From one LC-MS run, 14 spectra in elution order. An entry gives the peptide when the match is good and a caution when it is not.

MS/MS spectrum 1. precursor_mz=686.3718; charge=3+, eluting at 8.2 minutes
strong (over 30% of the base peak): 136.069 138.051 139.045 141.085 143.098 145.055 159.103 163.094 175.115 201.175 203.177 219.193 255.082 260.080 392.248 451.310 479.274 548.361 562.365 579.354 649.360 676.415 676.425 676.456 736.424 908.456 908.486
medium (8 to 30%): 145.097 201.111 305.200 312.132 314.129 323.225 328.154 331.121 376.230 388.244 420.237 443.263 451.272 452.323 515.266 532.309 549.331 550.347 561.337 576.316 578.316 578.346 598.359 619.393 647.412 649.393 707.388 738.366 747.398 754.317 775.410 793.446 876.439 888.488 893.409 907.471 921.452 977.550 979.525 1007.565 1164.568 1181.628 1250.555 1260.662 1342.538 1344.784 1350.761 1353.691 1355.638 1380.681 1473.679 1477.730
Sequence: [+304.2054]-SSVASGDAN[+0.9840]SSLPQK[+304.2054]
Est. probability: 60%
Lower-ranked matches: [+304.2054]-SSVASGDANSSLPQK[+304.2054] selected as M+1 [30%]
Assigned peaks (first sequence):
y1 451.31
y3 676.43
b1 392.25
b2 479.27
b3 578.35
b4 649.39
b5 736.42
b6 793.45
b7 908.46
b6-18 775.41
a3 550.35

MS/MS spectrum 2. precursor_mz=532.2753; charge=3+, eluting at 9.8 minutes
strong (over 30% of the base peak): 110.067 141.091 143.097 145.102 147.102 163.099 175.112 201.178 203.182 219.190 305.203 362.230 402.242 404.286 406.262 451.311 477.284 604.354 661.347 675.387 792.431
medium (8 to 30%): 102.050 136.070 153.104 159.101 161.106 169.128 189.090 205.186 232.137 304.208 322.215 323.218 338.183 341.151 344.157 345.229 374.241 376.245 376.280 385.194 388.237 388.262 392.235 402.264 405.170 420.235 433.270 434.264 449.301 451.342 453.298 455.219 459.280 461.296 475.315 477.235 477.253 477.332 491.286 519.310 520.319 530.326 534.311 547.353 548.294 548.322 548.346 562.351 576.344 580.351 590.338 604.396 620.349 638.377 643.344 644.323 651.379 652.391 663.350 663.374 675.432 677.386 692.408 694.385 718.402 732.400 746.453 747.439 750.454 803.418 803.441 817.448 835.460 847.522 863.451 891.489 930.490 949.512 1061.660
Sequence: [+304.2054]-TAAN[+0.9840]EAAQMGIGR
Est. probability: 55%
Assigned peaks:
y2 232.14
y3 345.23
y4 402.24
y6 661.35
y8 803.42
b1 406.26
b4 663.35
b6 863.45
y6-17 644.32
b2-18 459.28
b3-18 530.33
a2 449.30

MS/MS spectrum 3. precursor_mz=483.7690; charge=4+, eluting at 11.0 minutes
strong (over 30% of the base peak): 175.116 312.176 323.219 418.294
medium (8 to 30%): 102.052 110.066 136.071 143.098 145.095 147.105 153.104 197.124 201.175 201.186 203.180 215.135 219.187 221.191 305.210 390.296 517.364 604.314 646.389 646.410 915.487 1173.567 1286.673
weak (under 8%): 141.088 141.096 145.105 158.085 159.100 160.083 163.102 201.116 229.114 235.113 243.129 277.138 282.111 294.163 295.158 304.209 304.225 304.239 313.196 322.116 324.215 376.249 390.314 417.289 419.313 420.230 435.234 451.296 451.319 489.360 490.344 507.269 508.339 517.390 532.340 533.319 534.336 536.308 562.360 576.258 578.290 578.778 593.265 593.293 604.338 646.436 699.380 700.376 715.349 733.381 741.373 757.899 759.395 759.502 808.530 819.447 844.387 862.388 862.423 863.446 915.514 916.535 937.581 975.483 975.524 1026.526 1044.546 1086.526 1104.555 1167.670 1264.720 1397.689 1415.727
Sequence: unidentified

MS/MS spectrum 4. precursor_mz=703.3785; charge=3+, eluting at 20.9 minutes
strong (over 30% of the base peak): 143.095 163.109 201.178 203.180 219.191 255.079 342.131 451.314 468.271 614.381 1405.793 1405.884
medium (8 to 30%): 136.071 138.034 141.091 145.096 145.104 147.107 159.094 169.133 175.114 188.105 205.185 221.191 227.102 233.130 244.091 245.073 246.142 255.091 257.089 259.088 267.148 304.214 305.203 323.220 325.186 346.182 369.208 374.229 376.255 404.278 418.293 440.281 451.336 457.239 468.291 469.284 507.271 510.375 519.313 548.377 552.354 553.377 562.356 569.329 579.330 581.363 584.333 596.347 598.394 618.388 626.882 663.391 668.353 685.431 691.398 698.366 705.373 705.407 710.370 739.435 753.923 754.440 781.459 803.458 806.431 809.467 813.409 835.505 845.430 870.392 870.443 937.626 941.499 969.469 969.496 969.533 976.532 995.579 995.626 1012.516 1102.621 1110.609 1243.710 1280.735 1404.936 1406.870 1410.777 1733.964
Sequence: unknown

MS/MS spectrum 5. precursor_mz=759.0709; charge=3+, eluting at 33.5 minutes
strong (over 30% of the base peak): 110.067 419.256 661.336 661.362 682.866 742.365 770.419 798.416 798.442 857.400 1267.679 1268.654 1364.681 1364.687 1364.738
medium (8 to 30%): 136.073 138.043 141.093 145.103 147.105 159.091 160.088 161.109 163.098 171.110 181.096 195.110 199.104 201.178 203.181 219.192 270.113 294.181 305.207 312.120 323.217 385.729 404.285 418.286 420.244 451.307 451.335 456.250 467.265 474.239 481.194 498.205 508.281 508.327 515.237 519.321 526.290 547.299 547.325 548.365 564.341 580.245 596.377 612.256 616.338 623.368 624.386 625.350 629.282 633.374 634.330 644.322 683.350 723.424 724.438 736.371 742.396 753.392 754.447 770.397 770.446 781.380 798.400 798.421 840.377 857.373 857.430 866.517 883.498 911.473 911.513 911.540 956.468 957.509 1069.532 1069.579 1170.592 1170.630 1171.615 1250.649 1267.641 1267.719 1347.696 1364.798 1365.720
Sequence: [+304.2054]-NQNHLPPTLVDLNWN[-17.0265]GR
Est. probability: 65%
Lower-ranked matches: [+304.2054]-NQNHLPPTLVDLN[-17.0265]WNGR [5%]
Assigned peaks (first sequence):
y4 515.24
y5 629.28
y6 742.37
y7 857.40
y8 956.47
y9 1069.53
y10 1170.59
y11 1267.64
y11(2+) 634.33
y12 1364.69
b1 419.26
b2 547.33
b3 661.36
b4 798.42
b5 911.51
b5(2+) 456.25
y4-17 498.21
y5-17 612.26
y7-17 840.38
y12-17 1347.70
b3-17 644.32
b4-17 781.38
a2 519.32
a3 633.37
a4 770.42
precursor-17(3+) 753.39
int(PTLVD) 526.29
immonium W 159.09

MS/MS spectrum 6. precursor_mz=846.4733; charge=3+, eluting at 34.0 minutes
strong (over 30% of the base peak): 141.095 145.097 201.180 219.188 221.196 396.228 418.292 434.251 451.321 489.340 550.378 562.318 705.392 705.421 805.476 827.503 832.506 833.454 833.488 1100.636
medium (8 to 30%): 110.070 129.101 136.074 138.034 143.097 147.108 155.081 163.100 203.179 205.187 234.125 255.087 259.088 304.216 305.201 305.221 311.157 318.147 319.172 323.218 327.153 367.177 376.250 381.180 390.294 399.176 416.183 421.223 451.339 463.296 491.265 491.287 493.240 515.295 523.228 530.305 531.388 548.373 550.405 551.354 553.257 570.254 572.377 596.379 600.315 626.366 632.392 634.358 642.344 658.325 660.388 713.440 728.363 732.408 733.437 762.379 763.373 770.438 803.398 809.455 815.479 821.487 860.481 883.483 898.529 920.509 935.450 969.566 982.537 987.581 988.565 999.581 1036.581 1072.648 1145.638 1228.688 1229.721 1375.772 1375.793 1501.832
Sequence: [+304.2054]-IATN[+0.9840]QPGLQFYTANYVK[+304.2054]
Est. probability: 98%
Modified residues: an iTRAQ 8-plex tag on the N-terminus, deamidation on N4 and an iTRAQ 8-plex tag on K17
Intensity explained: 29%
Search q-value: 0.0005
Residues whose order the peaks leave open: T3-N4, P6-L8
Assigned peaks:
y1 451.32
y2 550.38
y3 713.44
y4 827.50
y5 898.53
y6 999.58
b1 418.29
b2 489.34
b4 705.42
b5 833.45
b8 1100.64
b9 1228.69
b10 1375.77
y6-17 982.54
y6-18(2+) 491.29
b3-18 572.38
a5 805.48
int(QPGL) 396.23
immonium Y 136.07

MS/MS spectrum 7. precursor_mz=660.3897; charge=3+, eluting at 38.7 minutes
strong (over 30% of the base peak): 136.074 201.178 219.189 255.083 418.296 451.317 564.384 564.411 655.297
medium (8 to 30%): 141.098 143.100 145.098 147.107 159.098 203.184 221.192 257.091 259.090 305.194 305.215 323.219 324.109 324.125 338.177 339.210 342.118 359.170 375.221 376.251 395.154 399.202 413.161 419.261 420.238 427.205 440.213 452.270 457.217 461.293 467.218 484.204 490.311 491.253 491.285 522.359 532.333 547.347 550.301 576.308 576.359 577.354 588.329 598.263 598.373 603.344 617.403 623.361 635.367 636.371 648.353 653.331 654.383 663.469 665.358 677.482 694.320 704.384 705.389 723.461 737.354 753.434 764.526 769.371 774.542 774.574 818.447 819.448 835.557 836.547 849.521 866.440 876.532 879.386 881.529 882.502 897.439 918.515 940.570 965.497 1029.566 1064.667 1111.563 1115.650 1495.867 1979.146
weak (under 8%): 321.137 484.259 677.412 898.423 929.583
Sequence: [+304.2054]-FTTVQ[+0.9840]FTGEVLK[+304.2054]
Est. probability: 80%
Lower-ranked matches: [+304.2054]-FTTVQFTGEVLK[+304.2054] selected as M+1 [20%]
Assigned peaks (first sequence):
y1 451.32
y2 564.41
y3 663.47
y5 849.52
b3 654.38
b4 753.43
b5 882.50
b6 1029.57
y10-17(2+) 705.39
b3-18 636.37
precursor 1979.15
tag ion 305.22

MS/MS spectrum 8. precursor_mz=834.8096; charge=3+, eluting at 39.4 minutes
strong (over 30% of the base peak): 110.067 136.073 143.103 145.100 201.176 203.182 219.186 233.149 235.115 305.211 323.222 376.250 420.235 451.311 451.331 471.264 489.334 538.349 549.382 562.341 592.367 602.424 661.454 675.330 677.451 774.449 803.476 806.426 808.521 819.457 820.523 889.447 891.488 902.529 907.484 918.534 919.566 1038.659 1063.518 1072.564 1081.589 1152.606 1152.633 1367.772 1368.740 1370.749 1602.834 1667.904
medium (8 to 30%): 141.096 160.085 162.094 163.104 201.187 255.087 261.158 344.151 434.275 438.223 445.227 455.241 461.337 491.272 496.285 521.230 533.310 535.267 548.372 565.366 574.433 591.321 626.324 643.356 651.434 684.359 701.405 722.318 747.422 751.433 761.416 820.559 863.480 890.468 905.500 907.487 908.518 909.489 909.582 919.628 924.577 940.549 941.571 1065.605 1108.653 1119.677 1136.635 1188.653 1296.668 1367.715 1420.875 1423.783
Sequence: [+304.2054]-TSVP[+15.9949]NVYAVGDVATFPLK[+304.2054]
Est. probability: 35%
Assigned peaks:
y1 451.31
y3 661.45
y4 808.52
y5 909.58
b3 592.37
b5 819.46
b6 918.53
b7 1081.59
b8 1152.63

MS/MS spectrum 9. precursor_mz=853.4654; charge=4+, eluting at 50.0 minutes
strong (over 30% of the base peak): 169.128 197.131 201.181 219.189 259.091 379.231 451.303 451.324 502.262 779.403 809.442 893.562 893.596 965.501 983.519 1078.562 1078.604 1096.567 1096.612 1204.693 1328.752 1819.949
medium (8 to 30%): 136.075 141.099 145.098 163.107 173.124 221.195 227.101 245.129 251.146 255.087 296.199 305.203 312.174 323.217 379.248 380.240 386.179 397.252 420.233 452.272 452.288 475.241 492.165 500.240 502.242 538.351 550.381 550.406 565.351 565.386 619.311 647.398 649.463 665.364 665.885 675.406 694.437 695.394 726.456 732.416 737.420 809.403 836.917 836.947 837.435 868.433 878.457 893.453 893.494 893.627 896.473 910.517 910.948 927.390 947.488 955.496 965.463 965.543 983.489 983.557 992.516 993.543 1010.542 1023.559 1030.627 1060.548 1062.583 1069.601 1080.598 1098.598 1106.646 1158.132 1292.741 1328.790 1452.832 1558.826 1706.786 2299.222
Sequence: [+304.2054]-FIEDSSIPVVTVFNN[+0.9840]DPSNHPFVVK[+304.2054]
Est. probability: 60%
Lower-ranked matches: [+304.2054]-FIEDSSIPVVTVFN[+0.9840]NDPSNHPFVVK[+304.2054] [25%]; [+304.2054]-FIEDSSIPVVTVFNNDPSN[+0.9840]HPFVVK[+304.2054] [10%]
Assigned peaks (first sequence):
y1 451.32
y2 550.38
y3 649.46
y5 893.56
y6 1030.63
y9 1328.75
y11 1558.83
y12(2+) 836.95
y13 1819.95
y15(2+) 1010.54
y18(2+) 1158.13
b1 452.29
b4 809.44
b5 896.47
b6 983.49
b7 1096.57
b5-18 878.46
b6-18 965.50
b7-18 1078.56
int(PVV) 296.20

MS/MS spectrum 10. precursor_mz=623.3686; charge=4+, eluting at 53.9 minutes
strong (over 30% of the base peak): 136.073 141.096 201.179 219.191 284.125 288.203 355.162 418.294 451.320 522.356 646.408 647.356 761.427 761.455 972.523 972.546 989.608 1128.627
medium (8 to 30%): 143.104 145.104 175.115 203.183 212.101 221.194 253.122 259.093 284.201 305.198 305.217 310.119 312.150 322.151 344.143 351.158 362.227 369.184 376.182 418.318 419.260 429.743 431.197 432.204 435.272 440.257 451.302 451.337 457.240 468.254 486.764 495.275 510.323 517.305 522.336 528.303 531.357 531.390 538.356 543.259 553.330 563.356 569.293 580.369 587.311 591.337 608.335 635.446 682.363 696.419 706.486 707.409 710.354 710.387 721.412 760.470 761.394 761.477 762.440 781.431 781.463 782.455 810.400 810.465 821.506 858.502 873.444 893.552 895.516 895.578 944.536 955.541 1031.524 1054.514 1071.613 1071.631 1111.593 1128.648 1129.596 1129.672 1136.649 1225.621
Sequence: [+304.2054]-LLDDPNVGLLFPADAIAK[+304.2054]
Est. probability: 99%
Modified residues: an iTRAQ 8-plex tag on the N-terminus and an iTRAQ 8-plex tag on K18
Intensity explained: 34%
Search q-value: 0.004
Residues whose order the peaks leave open: P12-A13
Assigned peaks:
y1 451.32
y2 522.36
y3 635.45
y4 706.49
y5 821.51
y7 989.61
y8 1136.65
b1 418.29
b2 531.39
b3 646.41
b4 761.43
b5 858.50
b6 972.52
b7 1071.61
b8 1128.63
b8-17 1111.59
a6 944.54
int(PAD) 284.13
int(PADA) 355.16
int(FPAD) 431.20

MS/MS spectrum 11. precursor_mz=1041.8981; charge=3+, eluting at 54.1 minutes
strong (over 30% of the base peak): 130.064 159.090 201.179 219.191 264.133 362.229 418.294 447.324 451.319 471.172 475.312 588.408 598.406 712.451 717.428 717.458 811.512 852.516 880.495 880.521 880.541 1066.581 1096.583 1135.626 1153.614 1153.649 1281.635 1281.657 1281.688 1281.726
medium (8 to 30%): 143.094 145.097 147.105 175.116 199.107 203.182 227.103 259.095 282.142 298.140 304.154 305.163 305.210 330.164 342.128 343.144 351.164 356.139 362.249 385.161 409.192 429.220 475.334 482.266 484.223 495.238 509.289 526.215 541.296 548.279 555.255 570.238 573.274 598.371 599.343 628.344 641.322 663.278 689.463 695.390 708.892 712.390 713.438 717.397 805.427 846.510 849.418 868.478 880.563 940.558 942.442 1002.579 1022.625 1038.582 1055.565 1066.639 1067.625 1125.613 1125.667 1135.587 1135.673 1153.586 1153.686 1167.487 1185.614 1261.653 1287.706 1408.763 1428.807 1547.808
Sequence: [+304.2054]-GIIEYWSPTTLQFPEDEVNFK[+304.2054] selected as M+2
Est. probability: 95%
Modified residues: an iTRAQ 8-plex tag on the N-terminus and an iTRAQ 8-plex tag on K21
Intensity explained: 33%
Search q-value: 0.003
Residues whose order the peaks leave open: P8-F13, P14-E15, V18-F20
Assigned peaks:
y1 451.32
y4 811.51
y5 940.56
y6 1055.57
y8 1281.66
b1 362.23
b2 475.31
b3 588.41
b4 717.46
b5 880.52
b6 1066.58
b7 1153.61
y3-17 695.39
b7-18 1135.63
a2 447.32
a5 852.52
int(PED) 342.13
int(PEDE) 471.17
int(PTTLQ) 541.30
int(PEDEV) 570.24
immonium W 159.09
tag ion 305.21

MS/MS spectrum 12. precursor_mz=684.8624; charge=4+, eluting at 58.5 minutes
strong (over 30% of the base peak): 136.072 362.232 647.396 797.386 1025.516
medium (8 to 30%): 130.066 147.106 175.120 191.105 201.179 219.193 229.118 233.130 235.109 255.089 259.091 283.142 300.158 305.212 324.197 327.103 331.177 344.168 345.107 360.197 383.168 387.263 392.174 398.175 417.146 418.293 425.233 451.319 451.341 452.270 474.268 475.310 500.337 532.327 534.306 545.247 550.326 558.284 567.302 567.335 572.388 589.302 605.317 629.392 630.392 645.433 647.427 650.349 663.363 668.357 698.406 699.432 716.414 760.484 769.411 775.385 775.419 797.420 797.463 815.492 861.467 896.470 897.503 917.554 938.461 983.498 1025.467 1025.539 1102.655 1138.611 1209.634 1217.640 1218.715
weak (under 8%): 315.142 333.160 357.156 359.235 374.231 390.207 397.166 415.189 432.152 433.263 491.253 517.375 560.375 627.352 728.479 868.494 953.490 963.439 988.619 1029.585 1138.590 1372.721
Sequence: [+304.2054]-FDTEVELAYFDN[+0.9840]GGILPYVIR
Est. probability: 80%
Lower-ranked matches: [+304.2054]-FDTEVELAYFDNGGILPYVIR selected as M+1 [10%]
Assigned peaks (first sequence):
y1 175.12
y4 550.33
y5 647.40
y5(2+) 324.20
y6 760.48
y11 1217.64
b2 567.30
b3 668.36
b4 797.39
b5 896.47
b6 1025.52
b7 1138.59
b8 1209.63
y4-18 532.33
b3-18 650.35
int(DN[+0.9840]GG) 345.11
tag ion 305.21

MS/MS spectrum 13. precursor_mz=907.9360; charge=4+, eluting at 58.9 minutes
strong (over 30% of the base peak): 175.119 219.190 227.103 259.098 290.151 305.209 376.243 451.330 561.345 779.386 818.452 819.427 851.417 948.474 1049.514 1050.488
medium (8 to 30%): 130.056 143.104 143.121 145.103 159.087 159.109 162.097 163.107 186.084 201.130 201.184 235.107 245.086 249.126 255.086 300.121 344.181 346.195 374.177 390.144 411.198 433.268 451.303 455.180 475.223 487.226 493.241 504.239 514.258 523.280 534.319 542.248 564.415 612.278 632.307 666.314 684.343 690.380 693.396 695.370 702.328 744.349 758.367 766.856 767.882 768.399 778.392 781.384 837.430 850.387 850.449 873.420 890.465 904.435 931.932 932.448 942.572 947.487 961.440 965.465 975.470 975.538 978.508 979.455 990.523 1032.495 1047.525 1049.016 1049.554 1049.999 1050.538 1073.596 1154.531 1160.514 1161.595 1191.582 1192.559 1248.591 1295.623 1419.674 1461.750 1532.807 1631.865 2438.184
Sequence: [+304.2054]-AGQEEENEGGNIFSGFTPEFLAQAFQVDDR and a sodium ion in place of a proton (+21.982 Da), position not fixed by the fragments
Est. probability: 40%
Assigned peaks:
y1 175.12
y2 290.15
y4 504.24
y5 632.31
y6 779.39
y9 1049.51
y16(2+) 931.93
y17(2+) 975.47
y18(2+) 1049.02
y22 2438.18
b1 376.24
b2 433.27
b3 561.35
b4 690.38
b5 819.43
b6 948.47
b9 1248.59
b11 1419.67
y4-17 487.23
y8-17 961.44
y9-17 1032.50

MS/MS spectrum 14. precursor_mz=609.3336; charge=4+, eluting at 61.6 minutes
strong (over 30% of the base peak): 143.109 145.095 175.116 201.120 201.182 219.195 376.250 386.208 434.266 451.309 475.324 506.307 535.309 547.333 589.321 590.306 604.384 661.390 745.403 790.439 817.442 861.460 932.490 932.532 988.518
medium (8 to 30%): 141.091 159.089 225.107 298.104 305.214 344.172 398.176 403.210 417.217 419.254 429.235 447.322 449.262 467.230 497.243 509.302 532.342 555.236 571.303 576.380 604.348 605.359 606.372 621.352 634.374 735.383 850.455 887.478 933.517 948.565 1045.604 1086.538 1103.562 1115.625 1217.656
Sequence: [+304.2054]-AVEGEAAIAVLDTAAGVWLDR selected as M+3
Est. probability: 99%
Modified residues: an iTRAQ 8-plex tag on the N-terminus
Intensity explained: 42%
Residues whose order the peaks leave open: E3-G4, A9-L11, G16-V17, W18-D20
Assigned peaks:
y1 175.12
y4 589.32
y6 745.40
y8 887.48
y9 988.52
y10 1103.56
b1 376.25
b2 475.32
b4 661.39
b5 790.44
b6 861.46
b7 932.49
b8 1045.60
y3-17 386.21
y4-18 571.30
y10-17 1086.54
a2 447.32
a3 576.38
int(VLDT) 429.24
immonium W 159.09
tag ion 305.21

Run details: Species of origin: Arachis hypogaea. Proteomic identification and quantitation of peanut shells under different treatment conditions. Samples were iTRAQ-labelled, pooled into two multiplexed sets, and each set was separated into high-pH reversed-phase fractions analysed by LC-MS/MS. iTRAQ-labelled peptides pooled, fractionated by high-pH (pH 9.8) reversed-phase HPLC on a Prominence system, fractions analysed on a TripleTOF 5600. Experimental condition: run type: fraction series; material: shell; extract: high-pH reversed-phase peptide fraction; itraq channels: mixed treatment conditions. Proteins were cut into peptides with trypsin. Spectra from TripleTOF 5600.